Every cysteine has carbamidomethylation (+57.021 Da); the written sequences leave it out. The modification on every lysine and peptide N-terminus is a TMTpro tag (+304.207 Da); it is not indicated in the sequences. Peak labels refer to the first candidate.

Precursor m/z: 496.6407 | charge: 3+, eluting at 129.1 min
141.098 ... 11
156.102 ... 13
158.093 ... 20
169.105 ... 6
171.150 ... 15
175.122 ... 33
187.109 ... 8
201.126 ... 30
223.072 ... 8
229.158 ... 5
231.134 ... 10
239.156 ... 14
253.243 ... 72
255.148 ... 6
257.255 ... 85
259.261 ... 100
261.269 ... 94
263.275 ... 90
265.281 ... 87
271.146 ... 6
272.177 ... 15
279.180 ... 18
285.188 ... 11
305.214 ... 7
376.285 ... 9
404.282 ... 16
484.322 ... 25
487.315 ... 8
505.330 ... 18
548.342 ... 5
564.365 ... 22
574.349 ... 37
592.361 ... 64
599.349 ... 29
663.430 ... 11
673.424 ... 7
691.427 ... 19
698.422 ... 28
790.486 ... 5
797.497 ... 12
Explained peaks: 175.12: y1; 272.18: y2; 484.32: y4; 599.35: y5; 698.42: y6; 797.50: y7; 404.28: b1; 505.33: b2; 592.36: b3; 691.43: b4; 790.49: b5; 158.09: y1-NH3; 255.15: y2-NH3; 487.32: b2-H2O; 574.35: b3-H2O; 673.42: b4-H2O; 376.29: a1; 564.37: a3; 663.43: a4; 305.21: whole tag
Suggested sequence: VTSVVVDIVPR
Certainty: very high, 99%
Elemental formula: C61[13C]7H119N15[15N]2O19
Precursor error: -2.8 ppm
Bonds covered: 9 of 10
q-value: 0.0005
Protein's organism: Cricetulus griseus

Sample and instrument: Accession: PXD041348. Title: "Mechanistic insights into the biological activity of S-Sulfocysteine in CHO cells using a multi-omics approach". Taxonomy: Cricetulus griseus. The sample: run type: fraction series; strain: CHO-K1 GS; material: cells; extract: tryptic peptides, high pH reversed-phase fraction; fraction: fraction 3. Protease for the digest: trypsin. Measured on timsTOF Pro.